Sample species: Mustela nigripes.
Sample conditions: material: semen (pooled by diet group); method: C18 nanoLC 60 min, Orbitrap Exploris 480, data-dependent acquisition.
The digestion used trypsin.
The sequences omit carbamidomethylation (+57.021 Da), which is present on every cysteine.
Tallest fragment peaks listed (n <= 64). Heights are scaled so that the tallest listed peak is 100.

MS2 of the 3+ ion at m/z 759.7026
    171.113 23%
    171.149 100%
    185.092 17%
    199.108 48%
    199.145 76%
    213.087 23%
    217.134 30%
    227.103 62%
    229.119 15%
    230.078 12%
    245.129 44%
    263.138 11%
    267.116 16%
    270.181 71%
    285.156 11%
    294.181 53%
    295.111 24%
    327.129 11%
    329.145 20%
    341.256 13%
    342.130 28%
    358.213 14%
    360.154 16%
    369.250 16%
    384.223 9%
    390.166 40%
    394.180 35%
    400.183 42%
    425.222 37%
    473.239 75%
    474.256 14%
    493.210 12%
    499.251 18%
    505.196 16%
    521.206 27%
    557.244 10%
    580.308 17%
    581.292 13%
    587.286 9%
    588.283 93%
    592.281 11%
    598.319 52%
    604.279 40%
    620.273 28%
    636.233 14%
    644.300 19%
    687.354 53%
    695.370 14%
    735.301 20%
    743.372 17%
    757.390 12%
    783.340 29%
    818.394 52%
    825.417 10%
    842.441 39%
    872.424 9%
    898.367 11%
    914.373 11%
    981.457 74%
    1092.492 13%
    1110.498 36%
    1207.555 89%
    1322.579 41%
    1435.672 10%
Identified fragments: 294.181 y2 +FK | 425.222 y3 +M | 588.283 y4 +Y | 687.354 y5 +V | 818.394 y6 +M | 981.457 y7 +Y | 1110.498 y8 +E | 1207.555 y9 +P | 604.279 y9^2 | 1322.579 y10 +D | 1435.672 y11 +I | 199.145 b2 +VV | 270.181 b3 +A | 369.250 b4 +V | 598.319 b6 +ND | 695.370 b7 +P | 842.441 b8 +F | 1092.492 y8-H2O | 580.308 b6-H2O | 581.292 b6-NH3 | 825.417 b8-NH3 | 171.149 a2 | 341.256 a4 | 171.113 internal VA | 185.092 internal DP-CO | 199.108 internal PE-CO | 213.087 internal DP | 217.134 internal PF-CO | 227.103 internal PE | 229.119 internal ID | 230.078 internal ND | 245.129 internal PF | 263.138 internal VY | 267.116 internal YM-CO | 285.156 internal AVN | 295.111 internal YM | 327.129 internal NDP | 329.145 internal VND | 342.130 internal DPE | 358.213 internal PFI | 360.154 internal DPF | 384.223 internal VAVN | 390.166 internal PEY | 394.180 internal YMV | 400.183 internal AVND | 473.239 internal DPFI | 505.196 internal DPEY | 521.206 internal PEYM | 557.244 internal YMVY | 620.273 internal PEYMV | 783.340 internal PEYMVY
Interpretation: VVAVNDPFIDPEYMVYMFK, very strong, 99%
Modifications: none; Elemental formula: C108H157N21O29S2; Monoisotopic mass: 2276.0898 Da; Error: -1.7 ppm; Explained intensity: 91%; Cleavages seen: 15 of 18; From protein: Glyceraldehyde-3-phosphate dehydrogenase, testis-specific (GAPDHS, M3Y5V4); Neutral mass: 2276.086 Da